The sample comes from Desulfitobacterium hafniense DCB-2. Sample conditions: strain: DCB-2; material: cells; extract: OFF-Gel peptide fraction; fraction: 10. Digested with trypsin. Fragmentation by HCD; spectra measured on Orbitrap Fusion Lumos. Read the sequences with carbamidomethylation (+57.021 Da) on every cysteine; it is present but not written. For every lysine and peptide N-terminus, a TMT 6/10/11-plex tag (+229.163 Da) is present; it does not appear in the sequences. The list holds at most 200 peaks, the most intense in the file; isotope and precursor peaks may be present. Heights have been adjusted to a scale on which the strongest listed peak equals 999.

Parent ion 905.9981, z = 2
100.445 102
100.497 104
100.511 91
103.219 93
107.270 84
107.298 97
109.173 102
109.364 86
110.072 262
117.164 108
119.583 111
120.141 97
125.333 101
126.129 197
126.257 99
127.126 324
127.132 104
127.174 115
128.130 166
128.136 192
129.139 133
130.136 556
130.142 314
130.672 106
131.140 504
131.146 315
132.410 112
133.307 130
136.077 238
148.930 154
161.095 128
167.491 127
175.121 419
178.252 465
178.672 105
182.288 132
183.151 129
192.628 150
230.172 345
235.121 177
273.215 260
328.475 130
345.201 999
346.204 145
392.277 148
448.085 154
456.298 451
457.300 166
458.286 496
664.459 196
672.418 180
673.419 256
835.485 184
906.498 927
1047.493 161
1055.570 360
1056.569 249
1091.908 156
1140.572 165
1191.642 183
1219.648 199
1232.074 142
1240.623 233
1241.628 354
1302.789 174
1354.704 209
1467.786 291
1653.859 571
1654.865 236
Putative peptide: DLLTYYGYHPLAR
Estimated confidence: 0.99
Theoretical neutral mass: 1809.9617 Da
Intensity explained: 50%
Bonds covered: 8 of 12
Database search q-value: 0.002
Protein match: Ferredoxin (Dhaf_2795, B8FXA0)
Species: Desulfitobacterium hafniense
Observed mass: 1809.982 Da
Stretches of unproven order: Y6-G7, Y8-H9, P10-A12
Assigned peaks: 175.121 is y1 | 456.298 is y4 | 1240.623 is y10 | 345.201 is b1 | 458.286 is b2 | 672.418 is b4 | 835.485 is b5 | 1055.570 is b7 | 110.072 is immonium H | 136.077 is immonium Y | 230.172 is tag ion | 126.129 is reporter ion | 127.126 is reporter ion | 127.132 is reporter ion | 128.130 is reporter ion | 128.136 is reporter ion | 129.139 is reporter ion | 130.136 is reporter ion | 130.142 is reporter ion | 131.140 is reporter ion | 131.146 is reporter ion | 346.204 is b1 isotope | 457.300 is y4 isotope | 1056.569 is b7 isotope | 1241.628 is y10 isotope